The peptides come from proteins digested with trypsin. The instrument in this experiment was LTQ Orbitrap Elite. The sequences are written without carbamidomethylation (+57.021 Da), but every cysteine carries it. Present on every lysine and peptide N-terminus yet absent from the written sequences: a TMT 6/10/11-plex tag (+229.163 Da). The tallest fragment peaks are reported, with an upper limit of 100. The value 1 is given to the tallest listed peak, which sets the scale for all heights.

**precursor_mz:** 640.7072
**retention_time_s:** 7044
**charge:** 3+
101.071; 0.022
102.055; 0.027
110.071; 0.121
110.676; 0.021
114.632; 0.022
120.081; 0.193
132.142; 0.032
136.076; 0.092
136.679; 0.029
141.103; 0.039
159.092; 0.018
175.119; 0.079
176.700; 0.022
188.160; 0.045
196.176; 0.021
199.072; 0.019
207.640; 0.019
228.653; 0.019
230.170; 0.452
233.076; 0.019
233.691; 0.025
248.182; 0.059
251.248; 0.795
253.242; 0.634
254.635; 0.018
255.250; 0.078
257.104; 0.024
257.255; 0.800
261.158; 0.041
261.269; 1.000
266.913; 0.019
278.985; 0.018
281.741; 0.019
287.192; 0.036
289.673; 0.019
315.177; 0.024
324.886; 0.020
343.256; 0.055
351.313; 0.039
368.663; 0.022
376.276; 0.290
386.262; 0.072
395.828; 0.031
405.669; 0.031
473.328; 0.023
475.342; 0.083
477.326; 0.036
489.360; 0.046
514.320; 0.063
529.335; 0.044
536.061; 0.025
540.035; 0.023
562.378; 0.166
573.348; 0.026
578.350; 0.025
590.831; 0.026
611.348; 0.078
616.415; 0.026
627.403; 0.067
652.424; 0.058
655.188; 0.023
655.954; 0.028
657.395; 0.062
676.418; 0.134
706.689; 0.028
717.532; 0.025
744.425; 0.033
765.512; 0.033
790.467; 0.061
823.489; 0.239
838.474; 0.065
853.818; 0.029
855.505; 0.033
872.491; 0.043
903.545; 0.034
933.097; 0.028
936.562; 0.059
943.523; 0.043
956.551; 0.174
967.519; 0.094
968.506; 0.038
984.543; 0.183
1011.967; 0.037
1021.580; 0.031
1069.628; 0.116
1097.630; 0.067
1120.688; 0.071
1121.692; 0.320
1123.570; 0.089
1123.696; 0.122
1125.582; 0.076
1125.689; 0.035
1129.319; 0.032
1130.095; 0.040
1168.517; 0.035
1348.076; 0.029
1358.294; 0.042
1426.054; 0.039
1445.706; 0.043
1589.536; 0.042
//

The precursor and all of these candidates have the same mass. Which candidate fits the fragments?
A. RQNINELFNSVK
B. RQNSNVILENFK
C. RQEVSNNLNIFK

The answer is A. For the b and y ions, the match counts are 9 for A, 1 for B and 2 for C.

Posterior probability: 99%
Interpreted peaks: 376.28 y1; 475.34 y2; 562.38 y3; 676.42 y4; 823.49 y5; 936.56 y6; 855.51 b5; 984.54 b6; 1097.63 b7; 611.35 b3-NH3; 838.47 b5-NH3; 967.52 b6-NH3; 956.55 a6; 1069.63 a7; 101.07 immonium Q; 102.06 immonium E; 120.08 immonium F; 230.17 cleaved tag